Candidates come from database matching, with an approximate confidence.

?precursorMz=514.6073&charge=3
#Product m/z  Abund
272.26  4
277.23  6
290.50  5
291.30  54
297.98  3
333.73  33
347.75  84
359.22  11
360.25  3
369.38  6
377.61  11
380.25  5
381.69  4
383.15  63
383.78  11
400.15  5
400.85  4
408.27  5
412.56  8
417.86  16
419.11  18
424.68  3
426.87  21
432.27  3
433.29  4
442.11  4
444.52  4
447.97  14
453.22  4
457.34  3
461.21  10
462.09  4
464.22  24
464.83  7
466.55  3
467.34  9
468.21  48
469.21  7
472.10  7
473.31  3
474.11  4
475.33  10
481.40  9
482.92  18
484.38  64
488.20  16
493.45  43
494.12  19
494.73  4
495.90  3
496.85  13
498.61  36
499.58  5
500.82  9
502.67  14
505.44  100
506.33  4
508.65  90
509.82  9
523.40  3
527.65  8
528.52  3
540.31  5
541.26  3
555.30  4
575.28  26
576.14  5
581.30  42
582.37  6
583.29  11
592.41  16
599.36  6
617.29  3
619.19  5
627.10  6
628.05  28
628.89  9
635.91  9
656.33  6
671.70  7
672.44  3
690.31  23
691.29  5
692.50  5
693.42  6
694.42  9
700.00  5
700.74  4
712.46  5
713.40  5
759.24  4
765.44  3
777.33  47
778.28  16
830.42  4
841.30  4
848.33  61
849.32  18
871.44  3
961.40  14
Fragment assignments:
- parent-H2O³⁺, 508.65
- b(4)²⁺, 347.75
- b(7)²⁺, 484.38
- b(5)²⁺, 383.15
- y(8), 848.33
- b(3)²⁺, 291.30
- b(2), 468.21
- y(7), 777.33
- b(3), 581.30
- y(5), 575.28
- y(6), 690.31
- b(6)²⁺, 426.87
- y(8)+i, 849.32
- b(9)²⁺, 592.41
- y(4), 488.20
- y(7)+i, 778.28
- b(6)-H2O²⁺, 417.86
- y(9), 961.40
- y(3), 359.22
- b(9)-H2O²⁺, 583.29
- b(7)-H2O²⁺, 475.33
- b(4), 694.42
- b(10)²⁺, 635.91
- y(9)²⁺, 481.40
- b(8)²⁺, 527.65
- b(2)+i, 469.21
- b(3)+i, 582.37
- y(6)+i, 691.29
- y(5)+i, 576.14
- y(8)²⁺, 424.68
- b(5), 765.44
- y(3)+i, 360.25
Sequences that fit:
1. [TMT6plex]-THLLASDSESPR - 0.99
Monoisotopic mass: 1540.8048 Da; From protein: UPF0598 protein C8orf82 homolog (Q642A4); Location: 117-128

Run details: Sample from Rattus norvegicus. Recorded for this sample: strain: Han Wistar (RjHan:WI); time: 12 weeks on diet; diet: CDAA and CSAA animals mixed in one TMT plex. The protein sample was treated with trypsin for digestion. The instrument was Orbitrap Fusion Lumos, and the fragmentation method was CID. Fragment m/z values are accurate only to about 0.5.